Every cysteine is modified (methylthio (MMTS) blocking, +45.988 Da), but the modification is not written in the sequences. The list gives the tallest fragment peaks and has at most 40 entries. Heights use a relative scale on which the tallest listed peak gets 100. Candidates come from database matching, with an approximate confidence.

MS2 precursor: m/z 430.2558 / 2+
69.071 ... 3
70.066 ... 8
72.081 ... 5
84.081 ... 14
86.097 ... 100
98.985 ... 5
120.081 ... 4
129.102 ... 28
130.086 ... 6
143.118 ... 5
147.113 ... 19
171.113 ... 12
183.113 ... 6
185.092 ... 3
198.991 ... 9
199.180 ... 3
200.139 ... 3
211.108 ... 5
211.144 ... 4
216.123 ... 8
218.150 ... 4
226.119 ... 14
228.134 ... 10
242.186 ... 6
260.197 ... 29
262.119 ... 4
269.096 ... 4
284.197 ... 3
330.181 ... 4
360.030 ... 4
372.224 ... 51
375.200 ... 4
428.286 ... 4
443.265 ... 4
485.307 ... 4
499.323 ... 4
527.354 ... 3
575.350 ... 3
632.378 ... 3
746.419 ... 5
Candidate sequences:
  INFIPQK - 99%
Calculated monoisotopic mass: 858.4963 Da | Precursor mass error: +0.8 ppm | Matched intensity: 69% | Bonds covered: 5 of 6 | Protein: Actin cytoskeleton-regulatory complex protein SLA1 (SLA1, P32790) | Location: 278-284
Peak assignments:
70.07 → imm. P
84.08 → imm. K-NH3
86.10 → imm. L/I
120.08 → imm. F
129.10 → y1-H2O
130.09 → y1-NH3
147.11 → y1
200.14 → a2
211.11 → b2-NH3
211.14 → int. IP
226.12 → int. PQ
228.13 → b2
262.12 → int. NF
372.22 → y3
375.20 → b3
485.31 → y4
632.38 → y5
746.42 → y6

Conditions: Species of origin: Saccharomyces cerevisiae. Sample conditions: material: whole cell lysate, affinity pulldown eluate; medium: YPD; time: mid-exponential phase. The digestion used trypsin. Measurements were performed with Q Exactive as the instrument.